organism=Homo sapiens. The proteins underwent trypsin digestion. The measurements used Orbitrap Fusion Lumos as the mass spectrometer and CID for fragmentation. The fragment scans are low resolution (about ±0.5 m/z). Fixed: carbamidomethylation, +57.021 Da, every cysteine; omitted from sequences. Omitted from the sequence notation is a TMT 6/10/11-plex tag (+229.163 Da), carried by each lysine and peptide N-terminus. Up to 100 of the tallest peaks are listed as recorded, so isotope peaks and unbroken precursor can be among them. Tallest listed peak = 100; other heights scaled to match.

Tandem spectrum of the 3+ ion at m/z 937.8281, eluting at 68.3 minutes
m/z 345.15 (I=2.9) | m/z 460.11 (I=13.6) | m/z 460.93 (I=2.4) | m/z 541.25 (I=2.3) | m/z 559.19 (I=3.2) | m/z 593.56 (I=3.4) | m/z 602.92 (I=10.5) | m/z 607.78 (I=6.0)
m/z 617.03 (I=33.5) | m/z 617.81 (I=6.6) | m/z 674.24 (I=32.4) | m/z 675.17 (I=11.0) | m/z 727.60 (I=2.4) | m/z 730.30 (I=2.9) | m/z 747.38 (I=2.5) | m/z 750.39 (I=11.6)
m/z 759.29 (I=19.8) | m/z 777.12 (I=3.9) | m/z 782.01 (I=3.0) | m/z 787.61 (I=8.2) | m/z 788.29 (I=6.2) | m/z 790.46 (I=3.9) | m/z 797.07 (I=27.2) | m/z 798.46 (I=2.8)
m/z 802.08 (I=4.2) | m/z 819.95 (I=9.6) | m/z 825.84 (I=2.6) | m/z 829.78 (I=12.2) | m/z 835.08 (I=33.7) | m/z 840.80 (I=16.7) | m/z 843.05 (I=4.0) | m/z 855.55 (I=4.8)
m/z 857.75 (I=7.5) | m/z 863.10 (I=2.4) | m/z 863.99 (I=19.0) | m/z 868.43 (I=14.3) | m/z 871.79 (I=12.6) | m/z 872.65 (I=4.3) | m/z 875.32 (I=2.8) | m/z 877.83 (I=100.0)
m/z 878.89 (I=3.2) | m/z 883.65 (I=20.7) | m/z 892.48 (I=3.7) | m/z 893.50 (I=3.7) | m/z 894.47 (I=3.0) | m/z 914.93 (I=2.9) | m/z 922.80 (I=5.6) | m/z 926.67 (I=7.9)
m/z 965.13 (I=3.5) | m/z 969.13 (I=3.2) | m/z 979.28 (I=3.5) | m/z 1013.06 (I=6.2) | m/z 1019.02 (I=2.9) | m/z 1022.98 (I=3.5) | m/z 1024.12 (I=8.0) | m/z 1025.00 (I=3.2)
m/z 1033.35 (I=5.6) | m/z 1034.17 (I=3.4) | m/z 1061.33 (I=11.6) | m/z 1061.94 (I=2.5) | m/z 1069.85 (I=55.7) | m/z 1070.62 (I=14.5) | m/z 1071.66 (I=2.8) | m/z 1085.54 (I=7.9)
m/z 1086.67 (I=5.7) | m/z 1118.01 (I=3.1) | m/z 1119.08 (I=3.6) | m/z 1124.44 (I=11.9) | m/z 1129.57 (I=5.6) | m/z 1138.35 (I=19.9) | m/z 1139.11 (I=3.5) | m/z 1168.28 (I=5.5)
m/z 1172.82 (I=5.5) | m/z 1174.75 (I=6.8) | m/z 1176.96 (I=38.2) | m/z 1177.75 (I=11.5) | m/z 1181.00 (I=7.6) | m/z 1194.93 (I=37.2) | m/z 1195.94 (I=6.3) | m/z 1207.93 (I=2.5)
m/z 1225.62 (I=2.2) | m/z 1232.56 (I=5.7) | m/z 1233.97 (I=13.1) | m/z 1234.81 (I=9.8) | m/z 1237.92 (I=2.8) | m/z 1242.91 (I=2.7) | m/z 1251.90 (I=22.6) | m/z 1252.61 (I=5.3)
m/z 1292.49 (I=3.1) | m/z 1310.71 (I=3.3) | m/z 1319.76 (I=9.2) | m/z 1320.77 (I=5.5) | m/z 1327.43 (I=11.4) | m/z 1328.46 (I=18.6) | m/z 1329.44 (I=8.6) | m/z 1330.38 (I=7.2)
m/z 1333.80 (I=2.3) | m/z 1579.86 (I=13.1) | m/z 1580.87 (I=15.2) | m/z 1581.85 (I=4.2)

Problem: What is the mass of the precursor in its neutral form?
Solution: 2810.462 Da, obtained as 3 × (m/z − 1.00728).

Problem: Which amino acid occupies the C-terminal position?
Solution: Y = tyrosine.

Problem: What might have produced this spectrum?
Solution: DDVDNSKPGPSRPGPSPLINQY (confidence 99%)

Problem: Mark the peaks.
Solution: 345.15 b1, 460.11 b2, 460.93 b2 isotope, 541.25 b3-H2O, 559.19 b3, 617.03 b7 2+, 674.24 b4, 675.17 b4 isotope, 730.30 y6-NH3, 747.38 y6, 759.29 b18 3+, 788.29 b5, 790.46 y15 2+, 797.07 b19 3+, 835.08 b20 3+, 863.99 b12 2+, 875.32 b6, 877.83 b21 3+, 969.13 y16 2+, 1024.12 b16-H2O 2+, 1069.85 y18 2+, 1085.54 y10, 1086.67 y10 isotope, 1138.35 b18 2+, 1176.96 y20 2+, 1194.93 b19 2+, 1232.56 b7, 1233.97 y21 2+, 1251.90 b20 2+, 1328.46 y12, 1329.44 y12 isotope, 1579.86 y15, 1580.87 y15 isotope

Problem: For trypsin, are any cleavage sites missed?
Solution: Missed cleavages: none.